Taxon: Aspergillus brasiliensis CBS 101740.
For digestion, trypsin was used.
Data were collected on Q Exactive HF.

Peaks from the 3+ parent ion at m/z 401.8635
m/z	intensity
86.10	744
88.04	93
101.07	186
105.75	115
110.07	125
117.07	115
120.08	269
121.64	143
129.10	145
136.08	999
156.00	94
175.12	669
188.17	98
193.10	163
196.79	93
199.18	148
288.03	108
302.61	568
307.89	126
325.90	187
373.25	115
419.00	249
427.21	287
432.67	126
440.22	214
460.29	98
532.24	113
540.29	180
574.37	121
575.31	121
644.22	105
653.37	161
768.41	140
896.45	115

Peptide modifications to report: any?
Modifications to report: none.

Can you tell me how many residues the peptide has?
10 amino acid residues.

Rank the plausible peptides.
SGYQDILHDR [99%]

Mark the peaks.
imm L/I at 86.10; imm D at 88.04; imm Q at 101.07; imm H at 110.07; a2 at 117.07; imm Y at 136.08; y1 at 175.12; y3 at 427.21; y7-17^2+ at 440.22; y4 at 540.29; y5 at 653.37; y6 at 768.41; y7 at 896.45

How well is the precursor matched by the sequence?
The calculated value is m/z 401.8633, and the resulting error is +0.6 ppm.

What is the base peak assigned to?
m/z 136.08 is due to imm Y, that is, the immonium ion of tyrosine.